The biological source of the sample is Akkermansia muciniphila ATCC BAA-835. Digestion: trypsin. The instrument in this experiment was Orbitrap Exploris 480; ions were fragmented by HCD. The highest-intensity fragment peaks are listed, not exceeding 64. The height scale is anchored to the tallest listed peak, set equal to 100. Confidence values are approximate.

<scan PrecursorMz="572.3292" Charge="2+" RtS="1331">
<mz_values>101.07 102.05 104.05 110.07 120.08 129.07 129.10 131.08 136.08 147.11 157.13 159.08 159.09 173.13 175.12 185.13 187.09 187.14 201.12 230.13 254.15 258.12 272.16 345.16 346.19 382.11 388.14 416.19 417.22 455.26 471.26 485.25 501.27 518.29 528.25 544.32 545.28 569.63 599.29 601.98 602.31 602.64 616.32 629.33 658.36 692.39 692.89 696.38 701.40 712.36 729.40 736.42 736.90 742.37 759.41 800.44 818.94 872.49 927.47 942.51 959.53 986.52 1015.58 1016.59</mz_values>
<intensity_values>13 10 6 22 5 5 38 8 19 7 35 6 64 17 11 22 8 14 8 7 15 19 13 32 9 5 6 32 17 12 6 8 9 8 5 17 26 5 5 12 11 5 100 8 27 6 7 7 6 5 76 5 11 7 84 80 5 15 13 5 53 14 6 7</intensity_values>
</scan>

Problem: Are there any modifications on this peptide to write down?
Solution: No.

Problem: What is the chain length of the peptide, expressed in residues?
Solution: 11 residues.

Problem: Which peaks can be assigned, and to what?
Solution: y(1)+ 175.12, y(5)+ 544.32, y(6)+ 658.36, y(7)+ 759.41, y(8)+ 872.49, y(9)+ 959.53, b(2)+ 185.13, b(3)+ 272.16, y(9)-H2O++ 471.26, b(3)-H2O+ 254.15, a(2)+ 157.13, Q immonium 101.07

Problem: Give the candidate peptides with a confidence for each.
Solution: ALSITNGAQLR
ID confidence: 99%
Another precursor seems to contribute: SAWAIAQAGNR (2+, m/z 572.80): b(2)+ 159.08, b(3)+ 345.16, y(3)+ 346.19, b(4)+ 416.19, y(4)+ 417.22, y(5)+ 545.28, y(6)+ 616.32, y(7)+ 729.40, y(8)+ 800.44, y(9)+ 986.52